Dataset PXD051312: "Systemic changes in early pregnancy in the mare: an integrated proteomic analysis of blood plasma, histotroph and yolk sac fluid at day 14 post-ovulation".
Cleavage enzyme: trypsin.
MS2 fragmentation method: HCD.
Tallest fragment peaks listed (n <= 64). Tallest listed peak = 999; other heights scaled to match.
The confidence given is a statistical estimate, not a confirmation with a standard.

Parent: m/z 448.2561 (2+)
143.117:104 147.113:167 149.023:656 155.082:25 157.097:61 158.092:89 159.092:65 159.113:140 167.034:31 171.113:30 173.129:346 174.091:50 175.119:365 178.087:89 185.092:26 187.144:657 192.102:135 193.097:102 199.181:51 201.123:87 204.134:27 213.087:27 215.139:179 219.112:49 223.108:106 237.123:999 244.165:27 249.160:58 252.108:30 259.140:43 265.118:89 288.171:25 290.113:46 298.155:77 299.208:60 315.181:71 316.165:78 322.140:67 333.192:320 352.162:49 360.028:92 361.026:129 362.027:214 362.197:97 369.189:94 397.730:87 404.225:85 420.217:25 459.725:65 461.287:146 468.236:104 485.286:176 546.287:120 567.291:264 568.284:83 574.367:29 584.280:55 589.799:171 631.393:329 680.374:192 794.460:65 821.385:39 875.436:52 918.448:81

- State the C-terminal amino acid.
  Lysine, symbol K.

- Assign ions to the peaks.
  [(147.113, "y1"), (333.192, "y2"), (461.287, "y3"), (574.367, "y4"), (631.393, "y5"), (794.460, "y6"), (397.730, "y6^2"), (265.118, "b2"), (322.140, "b3"), (315.181, "y2-H2O"), (316.165, "y2-NH3"), (546.287, "b5-NH3"), (237.123, "a2"), (299.208, "internal GIK"), (485.286, "internal GIKW"), (159.092, "imm W")]

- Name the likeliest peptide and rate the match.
  TYGIKWK (prob. 99%)

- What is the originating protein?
  Calpain-1 catalytic subunit (CAPN1, A0A9L0T9Z7), residues 94 to 100.